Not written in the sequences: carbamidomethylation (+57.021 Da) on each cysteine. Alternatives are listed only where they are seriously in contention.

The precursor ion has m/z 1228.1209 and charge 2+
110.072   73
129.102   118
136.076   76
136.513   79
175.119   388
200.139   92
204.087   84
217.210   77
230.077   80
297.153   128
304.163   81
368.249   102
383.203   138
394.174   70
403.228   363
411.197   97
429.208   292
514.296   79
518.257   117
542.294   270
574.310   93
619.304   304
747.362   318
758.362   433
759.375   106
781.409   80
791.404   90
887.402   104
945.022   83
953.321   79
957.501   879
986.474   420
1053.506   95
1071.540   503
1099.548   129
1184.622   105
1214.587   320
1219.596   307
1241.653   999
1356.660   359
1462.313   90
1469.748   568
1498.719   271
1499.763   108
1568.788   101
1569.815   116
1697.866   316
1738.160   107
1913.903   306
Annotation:
m/z 1241.653: y11
m/z 957.501: y8
m/z 1469.748: y13
m/z 1071.540: y9
m/z 758.362: b7
m/z 986.474: b9
m/z 175.119: y1
m/z 403.228: y3
m/z 1356.660: y12
m/z 1214.587: b11
m/z 747.362: y6
m/z 1697.866: y15
m/z 1219.596: p-NH3²⁺
m/z 619.304: y5
m/z 429.208: b4
m/z 1498.719: b14
m/z 542.294: b5
m/z 1099.548: b10
m/z 297.153: b3-NH3
m/z 518.257: y4
m/z 1184.622: y10
m/z 887.402: b8
m/z 411.197: b4-H2O
m/z 200.139: b2
m/z 304.163: y2
m/z 230.077: int. ND
m/z 514.296: a5
Suggested sequence: KANDITDEVLDGLNPIQTDVER
Confidence: 0.99
Other candidates: none
Modifications: none | Calculated monoisotopic mass: 2454.2238 Da | Explained intensity: 79% | Bond coverage: 17 of 21 | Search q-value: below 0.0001 | Protein match: Laminin subunit alpha-3 (LAMA3, Q16787) | Position in protein: 2294-2315 | Organism: Homo sapiens | Precursor neutral mass: 2454.227 Da | Order not fixed by the main ion series: K1-A2, N3-D4, T6-D7, P15-I16

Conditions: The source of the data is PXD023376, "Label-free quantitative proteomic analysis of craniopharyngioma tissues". Organism: Homo sapiens. Recorded for this sample: material: tumor tissue; clinical group: adamantinomatous craniopharyngioma. The protease here was trypsin. Spectra were recorded on Q Exactive Plus using HCD fragmentation.